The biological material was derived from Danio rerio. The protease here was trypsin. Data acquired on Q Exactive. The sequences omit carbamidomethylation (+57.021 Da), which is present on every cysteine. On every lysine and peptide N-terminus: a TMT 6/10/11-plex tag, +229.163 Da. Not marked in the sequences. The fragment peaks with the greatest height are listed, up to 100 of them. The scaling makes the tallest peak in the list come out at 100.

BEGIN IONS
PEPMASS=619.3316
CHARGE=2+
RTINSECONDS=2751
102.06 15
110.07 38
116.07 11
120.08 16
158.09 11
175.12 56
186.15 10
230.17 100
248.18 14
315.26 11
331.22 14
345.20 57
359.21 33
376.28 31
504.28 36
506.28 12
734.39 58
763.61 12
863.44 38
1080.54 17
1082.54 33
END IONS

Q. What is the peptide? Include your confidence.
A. EFLDEISR (very high)

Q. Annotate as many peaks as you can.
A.
175.12 → y1+
504.28 → y4+
359.21 → b1+
506.28 → b2+
734.39 → b4+
863.44 → b5+
158.09 → y1-NH3+
331.22 → a1+
102.06 → Imm-E
120.08 → Imm-F
230.17 → whole tag

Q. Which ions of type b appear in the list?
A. b1, b2, b4 and b5.